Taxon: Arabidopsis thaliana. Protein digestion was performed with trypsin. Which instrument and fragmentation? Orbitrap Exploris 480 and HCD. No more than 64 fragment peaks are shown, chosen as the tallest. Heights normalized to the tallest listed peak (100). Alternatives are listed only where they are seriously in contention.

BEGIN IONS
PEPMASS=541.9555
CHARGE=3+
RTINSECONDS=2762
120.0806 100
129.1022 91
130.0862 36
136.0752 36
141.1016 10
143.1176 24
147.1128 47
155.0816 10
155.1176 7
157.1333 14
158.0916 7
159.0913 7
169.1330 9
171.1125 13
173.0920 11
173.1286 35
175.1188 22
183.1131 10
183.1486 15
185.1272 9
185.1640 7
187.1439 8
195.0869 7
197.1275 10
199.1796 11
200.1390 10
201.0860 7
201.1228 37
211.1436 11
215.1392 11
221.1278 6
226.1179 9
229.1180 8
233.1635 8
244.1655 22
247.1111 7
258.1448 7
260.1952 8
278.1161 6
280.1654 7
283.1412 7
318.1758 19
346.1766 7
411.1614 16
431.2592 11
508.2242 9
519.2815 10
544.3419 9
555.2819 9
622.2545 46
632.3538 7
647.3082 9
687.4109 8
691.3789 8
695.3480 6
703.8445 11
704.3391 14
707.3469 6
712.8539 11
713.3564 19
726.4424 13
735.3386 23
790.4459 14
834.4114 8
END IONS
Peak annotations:
147.1128 y1
318.1758 y3
431.2592 y4
544.3419 y5
691.3789 y6
790.4459 y7
195.0869 b2
411.1614 b4
622.2545 b6
735.3386 b7
834.4114 b8
129.1022 y1-H2O
130.0862 y1-NH3
707.3469 a7
346.1766 internal-VVM(+15.99)
Rank 1: GHTDPNIVVM(+15.99)LIGNK
Estimated confidence: 0.99
PTMs: oxidation on M10 | Error: -0.2 ppm | Intensity explained: 34% | Bond coverage: 10 of 14 | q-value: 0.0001 | Protein match: Ras-related protein RABA1a (RABA1A, P28185) | Location: 113-127 | Protein's organism: Arabidopsis thaliana | Order not shown by the fragments: G1-H2, T3-D4, P5-N6, G13-N14